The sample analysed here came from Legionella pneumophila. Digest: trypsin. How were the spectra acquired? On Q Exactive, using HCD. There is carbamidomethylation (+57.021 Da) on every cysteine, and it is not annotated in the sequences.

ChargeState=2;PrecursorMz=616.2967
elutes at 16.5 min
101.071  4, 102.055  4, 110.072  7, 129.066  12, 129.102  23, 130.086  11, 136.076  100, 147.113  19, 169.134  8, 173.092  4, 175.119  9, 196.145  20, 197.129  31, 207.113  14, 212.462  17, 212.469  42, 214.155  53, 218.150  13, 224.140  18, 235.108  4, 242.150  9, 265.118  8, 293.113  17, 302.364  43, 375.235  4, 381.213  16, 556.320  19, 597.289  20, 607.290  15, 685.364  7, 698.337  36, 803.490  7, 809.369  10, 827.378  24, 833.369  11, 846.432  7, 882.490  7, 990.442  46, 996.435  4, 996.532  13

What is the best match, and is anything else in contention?
QIYETSEYAK 99%

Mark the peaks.
101.071 (a1); 102.055 (E immonium); 129.102 (y1-H2O); 130.086 (y1-NH3); 136.076 (Y immonium); 147.113 (y1); 207.113 (internal YA-CO); 214.155 (a2); 218.150 (y2); 224.140 (b2-H2O); 235.108 (internal YA); 242.150 (b2); 265.118 (internal YE-CO); 293.113 (internal YE); 381.213 (y3); 597.289 (y5); 607.290 (parent-H2O^2); 698.337 (y6); 809.369 (y7-H2O); 827.378 (y7); 833.369 (b7-H2O); 990.442 (y8); 996.435 (b8-H2O)